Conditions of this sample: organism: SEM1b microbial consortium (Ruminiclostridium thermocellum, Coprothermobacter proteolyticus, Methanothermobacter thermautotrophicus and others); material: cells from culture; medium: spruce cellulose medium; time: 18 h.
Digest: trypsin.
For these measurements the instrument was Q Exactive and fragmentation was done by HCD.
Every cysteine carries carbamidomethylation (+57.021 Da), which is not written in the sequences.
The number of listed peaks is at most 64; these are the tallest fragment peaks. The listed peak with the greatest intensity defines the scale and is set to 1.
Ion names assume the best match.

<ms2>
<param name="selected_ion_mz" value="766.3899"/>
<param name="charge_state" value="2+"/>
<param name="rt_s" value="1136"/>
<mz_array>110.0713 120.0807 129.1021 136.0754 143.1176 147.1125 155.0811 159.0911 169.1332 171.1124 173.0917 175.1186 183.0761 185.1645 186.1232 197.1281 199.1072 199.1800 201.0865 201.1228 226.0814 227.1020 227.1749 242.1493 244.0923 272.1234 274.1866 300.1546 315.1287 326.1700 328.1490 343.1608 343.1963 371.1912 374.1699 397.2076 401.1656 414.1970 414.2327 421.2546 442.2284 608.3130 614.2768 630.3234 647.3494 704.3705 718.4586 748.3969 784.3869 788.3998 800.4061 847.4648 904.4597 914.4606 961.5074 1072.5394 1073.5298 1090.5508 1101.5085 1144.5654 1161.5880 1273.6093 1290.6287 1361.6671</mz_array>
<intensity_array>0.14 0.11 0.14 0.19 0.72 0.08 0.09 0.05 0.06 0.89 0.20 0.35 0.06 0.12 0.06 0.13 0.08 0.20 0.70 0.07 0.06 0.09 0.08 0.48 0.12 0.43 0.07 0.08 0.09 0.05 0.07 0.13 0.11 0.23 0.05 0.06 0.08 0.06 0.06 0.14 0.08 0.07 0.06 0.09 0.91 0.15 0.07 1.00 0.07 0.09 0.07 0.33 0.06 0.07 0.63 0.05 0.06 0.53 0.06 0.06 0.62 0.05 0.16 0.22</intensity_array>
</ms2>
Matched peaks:
mz,ion
175.1186,y1
274.1866,y2
421.2546,y3
647.3494,y5
748.3969,y6
847.4648,y7
961.5074,y8
1090.5508,y9
1161.5880,y10
1290.6287,y11
1361.6671,y12
171.1124,b2
242.1493,b3
371.1912,b4
442.2284,b5
784.3869,b8
630.3234,y5-NH3
1072.5394,y9-H2O
1073.5298,y9-NH3
1144.5654,y10-NH3
1273.6093,y11-NH3
143.1176,a2
343.1963,a4
414.2327,a5
173.0917,int AE-CO
183.0761,int AE-H2O
199.1072,int TP
201.0865,int AE
201.1228,int VT
226.0814,int EN-H2O
227.1020,int PE
244.0923,int EN
272.1234,int AEA
300.1546,int VAE
315.1287,int AEN
328.1490,int TPE
343.1608,int ENV
374.1699,int PEF
401.1656,int AEAE
414.1970,int AENV
120.0807,F immonium
What it could be: {"AVAEAENVTPEFVR": "99%"}
Modifications: none; Chemical formula: C67H106N18O23; Calculated mass: 1530.7678 Da; Precursor mass error: -1.7 ppm; Bond coverage: 11 of 13; Source protein: Phosphomethylpyrimidine synthase 1 (thiC1, O27586); Protein's organism: Methanothermobacter thermautotrophicus; Observed mass: 1530.765 Da; Residues the ladder does not order: A1-V2, P10-E11